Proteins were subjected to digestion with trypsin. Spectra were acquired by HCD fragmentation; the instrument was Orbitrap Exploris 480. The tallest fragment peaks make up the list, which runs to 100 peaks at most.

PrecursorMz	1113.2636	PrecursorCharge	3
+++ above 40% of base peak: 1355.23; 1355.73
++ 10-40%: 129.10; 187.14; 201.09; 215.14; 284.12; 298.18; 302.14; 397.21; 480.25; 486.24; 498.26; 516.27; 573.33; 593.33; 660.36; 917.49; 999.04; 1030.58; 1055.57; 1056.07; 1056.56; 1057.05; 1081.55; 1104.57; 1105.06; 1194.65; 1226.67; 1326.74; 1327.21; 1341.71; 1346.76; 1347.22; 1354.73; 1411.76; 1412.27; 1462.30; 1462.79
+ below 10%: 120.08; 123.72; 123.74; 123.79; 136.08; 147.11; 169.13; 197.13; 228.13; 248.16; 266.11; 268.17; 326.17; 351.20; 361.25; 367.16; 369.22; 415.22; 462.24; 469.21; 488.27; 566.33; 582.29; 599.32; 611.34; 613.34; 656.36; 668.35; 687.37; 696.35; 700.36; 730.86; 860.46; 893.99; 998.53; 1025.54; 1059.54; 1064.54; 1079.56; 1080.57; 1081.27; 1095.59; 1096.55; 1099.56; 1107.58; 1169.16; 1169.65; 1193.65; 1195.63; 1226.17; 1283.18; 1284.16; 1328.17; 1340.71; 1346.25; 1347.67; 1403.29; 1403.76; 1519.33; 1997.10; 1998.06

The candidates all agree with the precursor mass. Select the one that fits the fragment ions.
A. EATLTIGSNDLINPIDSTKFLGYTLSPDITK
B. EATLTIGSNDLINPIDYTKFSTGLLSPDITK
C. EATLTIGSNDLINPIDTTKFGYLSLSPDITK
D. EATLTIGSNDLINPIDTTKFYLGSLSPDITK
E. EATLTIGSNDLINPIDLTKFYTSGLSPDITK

Answer: D
The counts of b and y ions that match are 17 for A, 17 for B, 20 for C, 22 for D and 17 for E.

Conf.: highly likely
What each peak is:
y25²⁺ iso1 1355.73
y25²⁺ 1355.23
b5-H2O 498.26
y26²⁺ iso1 1412.27
y27²⁺ iso1 1462.79
y5 573.33
b3 302.14
y19²⁺ iso1 1056.07
b3-H2O 284.12
y18²⁺ iso1 999.04
y9 917.49
y1-H2O 129.10
b4-H2O 397.21
y26²⁺ 1411.76
y6 660.36
y12 iso1 1341.71
y22²⁺ iso1 1226.67
y27²⁺ 1462.30
b5 516.27
y11 iso1 1194.65
y19²⁺ 1055.57
internal-LSP 298.18
b2 201.09
y10 1030.58
b6-H2O 611.34
y11 1193.65
y18²⁺ 998.53
b4 415.22
y12 1340.71
y3 361.25
b24²⁺ 1283.18
y22²⁺ 1226.17
b20-NH3²⁺ 1064.54
b19 1998.06
imm. F 120.08
internal-PID 326.17
imm. Y 136.08
y1 147.11
y2 248.16
b7-H2O 668.35
parent-NH3³⁺ 1107.58
y8 860.46
a5 488.27
internal-PIDTTK 656.36